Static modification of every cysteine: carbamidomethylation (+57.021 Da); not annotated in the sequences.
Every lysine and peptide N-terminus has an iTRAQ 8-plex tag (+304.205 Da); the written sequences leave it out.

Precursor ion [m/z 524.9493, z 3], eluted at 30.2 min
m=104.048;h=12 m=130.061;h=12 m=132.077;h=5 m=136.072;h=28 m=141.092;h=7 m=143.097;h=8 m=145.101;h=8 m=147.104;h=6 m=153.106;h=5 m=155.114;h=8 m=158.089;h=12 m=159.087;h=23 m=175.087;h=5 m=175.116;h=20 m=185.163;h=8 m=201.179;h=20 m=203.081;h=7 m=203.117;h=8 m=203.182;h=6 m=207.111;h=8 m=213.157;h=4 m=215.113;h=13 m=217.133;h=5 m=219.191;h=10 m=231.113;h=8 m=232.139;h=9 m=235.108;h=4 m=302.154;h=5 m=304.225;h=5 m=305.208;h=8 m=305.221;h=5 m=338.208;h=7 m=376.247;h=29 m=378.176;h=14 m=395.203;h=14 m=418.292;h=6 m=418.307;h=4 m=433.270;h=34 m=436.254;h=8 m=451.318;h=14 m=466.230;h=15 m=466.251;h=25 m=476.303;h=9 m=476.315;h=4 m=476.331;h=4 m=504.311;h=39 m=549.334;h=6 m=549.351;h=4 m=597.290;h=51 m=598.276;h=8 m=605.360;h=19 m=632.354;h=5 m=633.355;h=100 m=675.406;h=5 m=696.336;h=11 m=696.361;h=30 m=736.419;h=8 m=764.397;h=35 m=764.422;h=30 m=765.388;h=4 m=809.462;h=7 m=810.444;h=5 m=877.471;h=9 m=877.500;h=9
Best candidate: AGAEMLVMAYGR (99%)
Modified residues: only the fixed ones | Elemental formula: C61[13C]7H113N18[15N]O19S2 | Calculated monoisotopic mass: 1571.8107 Da | Precursor error: +9.8 ppm | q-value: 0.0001 | Observed mass: 1571.826 Da | Order not fixed by the main ion series: M8-A9
Matched peaks: y1 175.116 | internal LV-CO 185.163 | internal AY-CO 207.111 | internal LV 213.157 | y2-NH3 215.113 | y2 232.139 | internal AY 235.108 | internal VMA 302.154 | b1 376.247 | y3-NH3 378.176 | y3 395.203 | b2 433.270 | a3 476.315 | b3 504.311 | y5 597.290 | a4 605.360 | b4 633.355 | y6 696.361 | b5 764.397 | b6 877.471

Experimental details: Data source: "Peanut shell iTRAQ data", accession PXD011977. The analysed material came from Arachis hypogaea. The proteins were cleaved with trypsin. For these measurements the instrument was TripleTOF 5600.